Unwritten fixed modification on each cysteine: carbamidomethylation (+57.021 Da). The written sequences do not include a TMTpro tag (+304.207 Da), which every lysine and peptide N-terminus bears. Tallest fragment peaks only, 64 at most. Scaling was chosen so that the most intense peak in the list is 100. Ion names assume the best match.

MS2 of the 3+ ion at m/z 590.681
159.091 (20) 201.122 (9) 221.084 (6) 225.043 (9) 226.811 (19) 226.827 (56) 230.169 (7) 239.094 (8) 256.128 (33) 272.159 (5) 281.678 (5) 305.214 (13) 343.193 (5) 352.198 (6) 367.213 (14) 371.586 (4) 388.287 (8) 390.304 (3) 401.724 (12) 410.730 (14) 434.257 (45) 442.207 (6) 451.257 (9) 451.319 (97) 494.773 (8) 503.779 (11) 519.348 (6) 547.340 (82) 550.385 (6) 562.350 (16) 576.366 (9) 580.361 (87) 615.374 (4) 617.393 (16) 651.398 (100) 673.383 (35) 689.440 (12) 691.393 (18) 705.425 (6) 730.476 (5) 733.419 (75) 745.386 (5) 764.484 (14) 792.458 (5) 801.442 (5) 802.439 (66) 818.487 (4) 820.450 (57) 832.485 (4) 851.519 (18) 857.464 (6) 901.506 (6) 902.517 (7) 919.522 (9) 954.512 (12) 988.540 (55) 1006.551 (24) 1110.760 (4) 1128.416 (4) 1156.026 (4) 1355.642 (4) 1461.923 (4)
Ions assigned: 451.319 = y1, 580.361 = y2, 651.398 = y3, 764.484 = y4, 851.519 = y5, 434.257 = b1, 547.340 = b2, 733.419 = b3, 820.450 = b4, 919.522 = b5, 1006.551 = b6, 562.350 = y2-H2O, 281.678 = y2-H2O^2, 802.439 = b4-H2O, 901.506 = b5-H2O, 988.540 = b6-H2O, 519.348 = a2, 705.425 = a3, 792.458 = a4, 201.122 = int. SL, 272.159 = int. SLA, 159.091 = imm. W, 305.214 = tag ion, 902.517 = b5-H2O iso1
Top hit: EIWSVSLAEK (confident)
Calculated mass: 1769.0220 Da
Bond coverage: 9 of 9
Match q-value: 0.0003
Neutral mass: 1769.021 Da
Further peaks fit a co-eluting peptide: LTGLEPGELFVHR/3 at m/z 591.34, with 576.366 = b3, 818.487 = b5, 857.464 = y7, 954.512 = y8

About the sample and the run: Digestion enzyme: trypsin. Instrument of acquisition: Orbitrap Fusion Lumos.